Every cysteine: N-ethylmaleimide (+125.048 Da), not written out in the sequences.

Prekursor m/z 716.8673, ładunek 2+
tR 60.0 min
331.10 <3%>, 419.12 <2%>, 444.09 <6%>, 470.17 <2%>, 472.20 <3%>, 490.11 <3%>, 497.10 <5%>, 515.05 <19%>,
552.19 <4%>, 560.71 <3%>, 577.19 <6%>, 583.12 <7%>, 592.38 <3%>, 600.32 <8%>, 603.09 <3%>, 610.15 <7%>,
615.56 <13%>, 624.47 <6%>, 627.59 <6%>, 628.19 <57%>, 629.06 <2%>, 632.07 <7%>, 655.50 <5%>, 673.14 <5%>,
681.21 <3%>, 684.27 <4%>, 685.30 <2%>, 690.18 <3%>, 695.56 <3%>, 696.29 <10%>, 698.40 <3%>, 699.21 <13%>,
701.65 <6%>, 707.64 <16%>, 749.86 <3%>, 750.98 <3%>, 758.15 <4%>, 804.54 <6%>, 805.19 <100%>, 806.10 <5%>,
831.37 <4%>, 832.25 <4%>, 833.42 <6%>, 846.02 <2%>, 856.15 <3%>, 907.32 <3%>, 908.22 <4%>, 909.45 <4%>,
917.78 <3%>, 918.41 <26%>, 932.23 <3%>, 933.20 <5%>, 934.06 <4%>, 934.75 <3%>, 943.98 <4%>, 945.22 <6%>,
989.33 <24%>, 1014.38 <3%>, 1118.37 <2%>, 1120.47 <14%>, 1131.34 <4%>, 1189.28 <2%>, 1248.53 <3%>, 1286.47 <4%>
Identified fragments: 419.12 is y4; 490.11 is y5; 577.19 is y6; 805.19 is y8; 918.41 is y9; 989.33 is y10; 1120.47 is y11; 1248.53 is y13; 444.09 is b5; 515.05 is b6; 628.19 is b7; 1014.38 is b11; 1286.47 is b14; 472.20 is y5-H2O; 690.18 is y7-H2O; 615.56 is y13-H2O++; 497.10 is b6-H2O; 610.15 is b7-H2O; 707.64 is precursor-H2O++; 629.06 is b7 isotope; 806.10 is y8 isotope
Best match: ALGAMALPMSAGNTK
Reliability: 99%
Not ruled out: nothing close
Modified residues: none | Chemical formula: C60H105N17O19S2 | Precursor error: -0.9 ppm | Intensity explained: 63% | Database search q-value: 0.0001 | Neutral mass: 1431.720 Da | Stretches of unproven order: A1-L2, G3-A4, P8-M9, G12-T14

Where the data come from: The peptides come from proteins digested with trypsin. Instrument and fragmentation method: Orbitrap Fusion Lumos, CID. Fragment m/z values are accurate only to about 0.5.